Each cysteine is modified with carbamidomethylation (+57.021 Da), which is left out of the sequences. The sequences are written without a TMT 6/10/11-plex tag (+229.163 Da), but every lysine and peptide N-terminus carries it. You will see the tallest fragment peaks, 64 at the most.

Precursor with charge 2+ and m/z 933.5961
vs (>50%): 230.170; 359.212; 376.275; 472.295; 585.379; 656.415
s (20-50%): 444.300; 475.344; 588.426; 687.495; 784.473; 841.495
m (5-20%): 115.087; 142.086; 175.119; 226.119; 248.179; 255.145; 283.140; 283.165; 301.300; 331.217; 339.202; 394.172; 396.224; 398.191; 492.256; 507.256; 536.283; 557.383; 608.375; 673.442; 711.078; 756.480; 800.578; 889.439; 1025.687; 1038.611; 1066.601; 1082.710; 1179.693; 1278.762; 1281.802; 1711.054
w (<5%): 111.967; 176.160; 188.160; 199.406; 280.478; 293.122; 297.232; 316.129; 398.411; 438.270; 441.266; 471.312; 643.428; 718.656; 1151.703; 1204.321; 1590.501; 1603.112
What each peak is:
y1 +K: 376.28
y2 +V: 475.34
y3 +L: 588.43
y4 +V: 687.50
y5 +I: 800.58
y7 +PQ: 1025.69
y8 +G: 1082.71
y10 +AQ: 1281.80
b1 +E: 359.21
b2 +L: 472.30
b3 +I: 585.38
b4 +A: 656.42
b5 +Q: 784.47
b6 +G: 841.50
b8 +PQ: 1066.60
b9 +I: 1179.69
b10 +V: 1278.76
a1: 331.22
a2: 444.30
a3: 557.38
a5: 756.48
a8: 1038.61
int(PQ): 226.12
int(QGP): 283.14
int(PQI): 339.20
int(GPQI): 396.22
int(PQIV): 438.27
tag ion: 230.17
Peptide: ELIAQGPQIVLVK (secure)
Theoretical neutral mass: 1865.1756 Da | Mass error: +1.1 ppm | Explained intensity: 80% | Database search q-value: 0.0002 | Neutral mass: 1865.178 Da

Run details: The proteins underwent trypsin digestion.